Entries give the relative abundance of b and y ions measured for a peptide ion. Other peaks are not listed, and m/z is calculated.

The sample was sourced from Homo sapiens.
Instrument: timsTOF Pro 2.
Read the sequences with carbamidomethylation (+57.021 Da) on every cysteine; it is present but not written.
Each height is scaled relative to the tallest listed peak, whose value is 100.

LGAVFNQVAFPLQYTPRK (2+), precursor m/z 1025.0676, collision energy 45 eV
1561.849 (49) (y13+)
1319.747 (38) (y11+)
1220.679 (58) (y10+)
1149.641 (8) (y9+)
1002.573 (43) (y8+)
905.520 (43) (y7+)
900.494 (45) (b9+)
829.457 (69) (b8+)
792.436 (75) (y6+)
730.388 (80) (b7+)
664.378 (61) (y5+)
501.314 (100) (y4+)
400.267 (79) (y3+)

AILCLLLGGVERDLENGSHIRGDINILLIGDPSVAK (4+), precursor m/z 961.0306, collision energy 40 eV
1471.798 (44) (b27++)
1187.637 (71) (b22++)
1159.627 (60) (y22++)
1012.604 (50) (y10+)
1010.607 (20) (b10+)
899.520 (59) (y9+)
854.517 (42) (b8+)
797.495 (25) (b7+)
786.436 (73) (y8+)
684.411 (47) (b6+)
673.352 (100) (y7+)
616.330 (60) (y6+)
571.327 (68) (b5+)
506.806 (90) (y10++)
501.303 (43) (y5+)
298.213 (67) (b3+)

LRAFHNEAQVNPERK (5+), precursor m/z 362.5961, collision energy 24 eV
939.480 (55) (b8+)
742.421 (43) (y6+)
643.352 (75) (y5+)
625.357 (64) (b5+)
529.309 (64) (y4+)
488.298 (73) (b4+)
470.243 (48) (b8++)
434.725 (88) (b7++)
432.257 (62) (y3+)
371.714 (53) (y6++)
370.204 (100) (b6++)
303.214 (60) (y2+)

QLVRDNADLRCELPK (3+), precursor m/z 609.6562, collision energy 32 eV
1030.535 (4) (y8+)
912.453 (20) (b8+)
849.951 (19) (y14++)
797.426 (5) (b7+)
793.409 (49) (y13++)
792.402 (41) (b13++)
735.860 (24) (b12++)
726.389 (29) (b6+)
612.346 (6) (b5+)
608.311 (22) (y10++)
591.323 (19) (b10++)
515.771 (20) (y8++)
497.319 (24) (b4+)
458.258 (100) (y7++)
244.166 (32) (y2+)

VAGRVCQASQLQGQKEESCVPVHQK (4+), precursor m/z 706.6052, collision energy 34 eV
1083.525 (45) (y9+)
1058.997 (39) (b19++)
1057.521 (51) (b10+)
991.492 (85) (y17++)
954.483 (46) (y8+)
947.976 (71) (y16++)
929.462 (48) (b9+)
883.946 (60) (y15++)
867.451 (21) (y7+)
842.430 (67) (b8+)
827.404 (100) (y14++)
763.375 (99) (y13++)
742.375 (39) (b14++)
707.420 (54) (y6+)
678.346 (16) (b13++)
608.352 (61) (y5+)
529.264 (65) (b10++)
511.299 (37) (y4+)
421.719 (63) (b8++)
412.230 (44) (y3+)
386.200 (53) (b7++)

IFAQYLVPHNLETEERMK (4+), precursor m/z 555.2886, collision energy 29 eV
1383.669 (27) (y11+)
1149.557 (29) (y9+)
1036.517 (18) (b17++)
979.494 (39) (y16++)
943.975 (32) (y15++)
922.430 (60) (y7+)
879.946 (32) (y14++)
798.414 (61) (y13++)
793.387 (28) (y6+)
741.872 (30) (y12++)
692.340 (90) (y5+)
692.338 (100) (y11++)
643.812 (40) (y10++)
623.319 (28) (b5+)
563.297 (44) (y4+)
397.197 (11) (y6++)
332.197 (9) (b3+)
261.160 (42) (b2+)

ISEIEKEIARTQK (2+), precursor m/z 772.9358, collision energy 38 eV
1169.652 (59) (b10+)
1102.621 (35) (y9+)
1013.551 (50) (b9+)
973.579 (42) (y8+)
942.514 (58) (b8+)
845.484 (73) (y7+)
829.430 (91) (b7+)
716.441 (99) (y6+)
700.388 (100) (b6+)
603.357 (90) (y5+)
532.320 (83) (y4+)
443.250 (89) (b4+)
376.219 (85) (y3+)
330.166 (9) (b3+)

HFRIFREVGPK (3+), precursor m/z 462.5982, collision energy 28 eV
986.532 (10) (b7+)
945.552 (14) (y8+)
832.468 (17) (y7+)
701.388 (13) (b5+)
685.399 (7) (y6+)
624.864 (11) (y10++)
620.341 (29) (b10++)
571.815 (100) (b9++)
551.330 (28) (y9++)
543.304 (23) (b8++)
529.298 (13) (y5+)
493.770 (26) (b7++)
473.279 (18) (y8++)
441.236 (19) (b3+)
429.248 (21) (b6++)
416.737 (40) (y7++)
400.255 (17) (y4+)
301.187 (27) (y3+)
285.135 (25) (b2+)
244.166 (26) (y2+)
221.121 (22) (b3++)

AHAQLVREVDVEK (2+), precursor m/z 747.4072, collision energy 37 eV
1347.702 (9) (b12+)
1285.711 (54) (y11+)
1218.659 (40) (b11+)
1119.591 (100) (b10+)
1086.615 (8) (y9+)
973.531 (24) (y8+)
490.251 (49) (y4+)
408.199 (63) (b4+)
375.224 (57) (y3+)
276.155 (82) (y2+)

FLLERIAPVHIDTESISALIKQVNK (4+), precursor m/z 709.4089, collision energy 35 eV
1404.800 (31) (b12+)
1200.731 (32) (y11+)
1176.689 (24) (b10+)
1110.125 (40) (b20++)
1053.583 (30) (b19++)
1039.630 (31) (b9+)
1000.615 (39) (y9+)
997.041 (33) (b18++)
961.523 (21) (b17++)
948.033 (47) (y17++)
940.561 (20) (b8+)
913.583 (25) (y8+)
898.499 (9) (y16++)
861.465 (42) (b15++)
843.509 (31) (b7+)
842.546 (42) (y7+)
829.970 (27) (y15++)
817.949 (36) (b14++)
773.428 (39) (y14++)
772.472 (32) (b6+)
729.462 (30) (y6+)
715.914 (29) (y13++)
702.904 (30) (b12++)
665.390 (39) (y12++)
645.390 (45) (b11++)
616.378 (100) (y5+)
600.869 (40) (y11++)
588.848 (43) (b10++)
557.353 (60) (y10++)
488.283 (24) (y4+)
470.784 (51) (b8++)
457.295 (49) (y8++)
422.258 (43) (b7++)
330.197 (42) (b5++)
261.160 (15) (b2+)
261.156 (31) (y2+)

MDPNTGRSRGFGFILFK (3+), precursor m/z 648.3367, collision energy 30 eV
928.529 (10) (y8+)
906.481 (36) (y16++)
898.949 (68) (b16++)
848.968 (21) (y15++)
825.414 (100) (b15++)
800.441 (12) (y14++)
772.341 (13) (b7+)
768.872 (54) (b14++)
743.420 (16) (y13++)
712.330 (25) (b13++)
638.796 (8) (b12++)
586.335 (17) (y10++)
536.751 (15) (b10++)
508.241 (12) (b9++)
407.265 (17) (y3+)
294.181 (92) (y2+)
247.075 (30) (b2+)

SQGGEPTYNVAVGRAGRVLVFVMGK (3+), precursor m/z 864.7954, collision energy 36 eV
1195.126 (50) (b23++)
1189.144 (59) (y23++)
1160.633 (27) (y22++)
1129.606 (46) (b22++)
1067.601 (88) (y20++)
829.998 (62) (y16++)
666.900 (69) (y12++)
459.183 (40) (b5+)
273.119 (100) (b3+)